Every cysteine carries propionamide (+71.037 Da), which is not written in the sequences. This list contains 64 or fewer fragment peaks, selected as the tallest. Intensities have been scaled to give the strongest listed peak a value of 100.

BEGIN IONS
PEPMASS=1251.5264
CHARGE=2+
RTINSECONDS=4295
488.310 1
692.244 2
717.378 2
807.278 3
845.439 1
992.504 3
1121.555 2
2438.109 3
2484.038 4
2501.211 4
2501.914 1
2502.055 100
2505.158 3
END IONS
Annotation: {"488.310": "y4", "717.378": "y6", "845.439": "y7", "992.504": "y8", "1121.555": "y9", "692.244": "b7", "807.278": "b8", "2502.055": "precursor"}
Ranked matches:
- GGGEDFEDTCGELEFQNDEIVK | good
Modified residues: only the fixed ones | Monoisotopic mass: 2501.0540 Da | Error: -6.3 ppm | Matched intensity: 89% | Backbone bonds with an ion: 7 of 21 | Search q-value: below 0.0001 | From protein: Sodium/calcium exchanger 1 (SLC8A1, P32418) | Protein positions: 583-604

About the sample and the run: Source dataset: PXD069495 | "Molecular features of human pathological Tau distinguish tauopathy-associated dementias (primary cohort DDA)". Sample organism: Homo sapiens. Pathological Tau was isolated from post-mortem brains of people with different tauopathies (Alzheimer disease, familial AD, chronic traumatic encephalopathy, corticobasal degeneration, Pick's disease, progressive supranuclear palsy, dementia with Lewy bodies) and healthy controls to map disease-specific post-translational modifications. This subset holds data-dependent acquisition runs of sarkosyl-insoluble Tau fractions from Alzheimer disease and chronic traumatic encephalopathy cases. The sample: material: cerebral cortex; clinical group: Alzheimer disease; extract: sarkosyl-insoluble fraction. Peptides were generated by digestion with trypsin. Which instrument? timsTOF Pro.